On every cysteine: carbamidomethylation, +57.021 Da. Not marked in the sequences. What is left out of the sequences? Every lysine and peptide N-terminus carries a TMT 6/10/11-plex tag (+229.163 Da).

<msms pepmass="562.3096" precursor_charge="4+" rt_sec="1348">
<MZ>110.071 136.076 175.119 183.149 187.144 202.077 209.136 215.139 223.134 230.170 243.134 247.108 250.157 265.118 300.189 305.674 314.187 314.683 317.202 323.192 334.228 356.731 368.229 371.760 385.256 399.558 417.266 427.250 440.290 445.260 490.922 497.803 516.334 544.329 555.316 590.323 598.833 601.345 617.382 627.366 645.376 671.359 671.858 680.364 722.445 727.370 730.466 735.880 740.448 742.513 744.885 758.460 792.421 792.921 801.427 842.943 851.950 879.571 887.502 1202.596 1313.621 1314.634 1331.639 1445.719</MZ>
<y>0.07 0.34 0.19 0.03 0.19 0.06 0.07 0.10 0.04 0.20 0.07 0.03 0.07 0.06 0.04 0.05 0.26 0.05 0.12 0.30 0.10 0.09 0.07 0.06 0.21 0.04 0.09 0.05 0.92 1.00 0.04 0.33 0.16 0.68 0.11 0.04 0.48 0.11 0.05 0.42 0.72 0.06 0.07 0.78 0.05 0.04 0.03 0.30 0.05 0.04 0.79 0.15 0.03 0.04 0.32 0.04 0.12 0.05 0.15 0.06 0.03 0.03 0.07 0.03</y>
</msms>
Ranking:
  SQVTIEYSDDHKPIR 99%
Modifications: only the fixed ones; Calculated monoisotopic mass: 2245.2108 Da; Bonds covered: 13 of 14; Observed mass: 2245.209 Da
Identified fragments: y1+ (175.119); y3+ (385.256); y4+ (742.513); y4++ (371.760); y5+ (879.571); y5++ (440.290); y6++ (497.803); y7++ (555.316); y8++ (598.833); y8+++ (399.558); y9++ (680.364); y10++ (744.885); y11++ (801.427); y12++ (851.950); b1+ (317.202); b2+ (445.260); b3+ (544.329); b4+ (645.376); b5+ (758.460); b6+ (887.502); y3-NH3+ (368.229); y8-NH3++ (590.323); y9-H2O++ (671.359); y10-H2O++ (735.880); y11-H2O++ (792.421); y11-NH3++ (792.921); y12-H2O++ (842.943); b2-H2O+ (427.250); b4-H2O+ (627.366); b5-H2O+ (740.448); a2+ (417.266); a3+ (516.334); a4+ (617.382); a5+ (730.466); internal TI-CO (187.144); internal TI (215.139); internal IE (243.134); H immonium (110.071); Y immonium (136.076); whole tag (230.170); y9-H2O++ isotope (671.858)

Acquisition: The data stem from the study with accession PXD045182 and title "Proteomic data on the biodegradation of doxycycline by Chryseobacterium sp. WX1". The sample was obtained from Chryseobacterium sp. P567. Conditions of this sample: strain: WX1; material: cells; time: 24 h; medium: doxycycline degradation medium. Digestion of the proteins employed trypsin. The spectra come from Orbitrap Exploris 480, and fragmentation was by HCD.